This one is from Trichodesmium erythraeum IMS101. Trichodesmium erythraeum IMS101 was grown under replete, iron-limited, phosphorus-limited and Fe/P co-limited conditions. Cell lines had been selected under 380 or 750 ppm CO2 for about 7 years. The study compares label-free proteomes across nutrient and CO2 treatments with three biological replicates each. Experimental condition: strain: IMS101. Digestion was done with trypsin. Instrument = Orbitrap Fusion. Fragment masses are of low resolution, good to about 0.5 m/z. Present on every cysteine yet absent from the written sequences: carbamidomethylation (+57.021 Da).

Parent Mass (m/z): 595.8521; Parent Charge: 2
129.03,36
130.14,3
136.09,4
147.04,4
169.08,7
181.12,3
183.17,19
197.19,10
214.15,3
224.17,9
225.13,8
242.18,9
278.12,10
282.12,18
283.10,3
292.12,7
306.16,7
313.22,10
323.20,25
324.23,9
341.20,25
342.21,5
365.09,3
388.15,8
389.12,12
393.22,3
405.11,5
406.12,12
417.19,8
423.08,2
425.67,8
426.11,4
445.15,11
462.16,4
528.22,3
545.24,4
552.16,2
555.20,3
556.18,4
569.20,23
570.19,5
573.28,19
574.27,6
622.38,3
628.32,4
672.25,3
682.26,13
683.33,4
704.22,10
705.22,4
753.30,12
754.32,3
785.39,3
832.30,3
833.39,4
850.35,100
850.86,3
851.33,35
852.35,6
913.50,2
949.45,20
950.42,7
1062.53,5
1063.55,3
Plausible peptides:
1. KLVPALYQMK [99%]
Modifications: none
Elemental formula: C56H95N13O13S
Calculated monoisotopic mass: 1189.6893 Da
Mass error: +0.3 ppm
Explained intensity: 61%
Bonds covered: 9 of 9
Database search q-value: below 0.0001
Organism: Trichodesmium erythraeum
Precursor neutral mass: 1189.690 Da
Order not fixed by the main ion series: none
What each peak is:
129.03  y1-H2O
136.09  Imm-Y
147.04  y1
214.15  a2
224.17  b2-H2O
242.18  b2
278.12  y2
313.22  a3
323.20  b3-H2O
341.20  b3
388.15  y3-H2O
389.12  y3-NH3
406.12  y3
425.67  y7 2+
552.16  y4-NH3
569.20  y4
570.19  y4 13C
622.38  b6
682.26  y5
683.33  y5 13C
753.30  y6
754.32  y6 13C
785.39  b7
833.39  y7-NH3
850.35  y7
913.50  b8
949.45  y8
950.42  y8 13C
1062.53  y9
1063.55  y9 13C